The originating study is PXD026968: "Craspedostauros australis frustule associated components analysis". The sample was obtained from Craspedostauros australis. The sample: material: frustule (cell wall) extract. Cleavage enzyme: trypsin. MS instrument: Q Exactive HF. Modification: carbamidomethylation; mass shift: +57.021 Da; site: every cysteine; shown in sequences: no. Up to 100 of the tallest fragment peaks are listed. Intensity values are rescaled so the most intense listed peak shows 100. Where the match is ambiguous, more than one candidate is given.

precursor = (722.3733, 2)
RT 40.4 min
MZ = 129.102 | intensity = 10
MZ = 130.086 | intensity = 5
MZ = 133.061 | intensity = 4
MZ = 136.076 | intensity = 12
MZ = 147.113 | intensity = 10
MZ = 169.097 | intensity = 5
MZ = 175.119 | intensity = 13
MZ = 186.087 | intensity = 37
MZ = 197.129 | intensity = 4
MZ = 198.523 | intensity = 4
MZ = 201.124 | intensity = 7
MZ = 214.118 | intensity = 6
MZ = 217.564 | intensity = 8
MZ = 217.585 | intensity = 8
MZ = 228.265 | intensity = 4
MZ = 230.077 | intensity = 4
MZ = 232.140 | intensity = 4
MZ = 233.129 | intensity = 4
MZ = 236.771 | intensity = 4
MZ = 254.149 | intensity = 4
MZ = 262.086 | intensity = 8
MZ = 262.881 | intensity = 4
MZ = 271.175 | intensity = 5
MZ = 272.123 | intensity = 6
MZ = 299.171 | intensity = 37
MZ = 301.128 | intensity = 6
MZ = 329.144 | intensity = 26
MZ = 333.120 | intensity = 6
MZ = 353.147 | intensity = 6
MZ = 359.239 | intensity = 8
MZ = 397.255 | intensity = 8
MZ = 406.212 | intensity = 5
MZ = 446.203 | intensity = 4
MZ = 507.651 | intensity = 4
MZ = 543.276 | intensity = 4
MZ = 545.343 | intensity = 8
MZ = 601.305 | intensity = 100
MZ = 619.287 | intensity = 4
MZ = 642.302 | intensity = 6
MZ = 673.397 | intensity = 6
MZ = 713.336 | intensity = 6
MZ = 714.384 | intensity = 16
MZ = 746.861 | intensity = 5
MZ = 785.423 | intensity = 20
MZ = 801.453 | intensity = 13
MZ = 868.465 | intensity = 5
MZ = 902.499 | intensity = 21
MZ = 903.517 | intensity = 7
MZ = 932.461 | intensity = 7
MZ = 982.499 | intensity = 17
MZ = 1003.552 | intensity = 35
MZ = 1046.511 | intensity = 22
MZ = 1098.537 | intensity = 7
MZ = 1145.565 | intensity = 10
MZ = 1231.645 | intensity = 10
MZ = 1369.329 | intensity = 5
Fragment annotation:
- y1+, 175.12
- y2+, 232.14
- y6+, 601.31
- y7+, 714.38
- y8+, 785.42
- y9+, 932.46
- y10+, 1046.51
- y11+, 1145.57
- b2+, 186.09
- b3+, 299.17
- y9-CH4SO+, 868.47
- y10-CH4SO+, 982.50
- b7-NH3+, 713.34
- a3+, 271.18
- int. VN, 214.12
- int. NM(ox), 262.09
- int. NM(ox)A, 333.12
- int. NM(ox)AL, 446.20
Rank 1: ANIVNM(ox)ALPGQSGR - very high
PTMs: oxidation on M6
Elemental formula: C59H102N20O20S
Calculated mass: 1442.7300 Da
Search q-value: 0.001
Observed mass: 1442.732 Da
Stretches of unproven order: A1-N2, P9-S12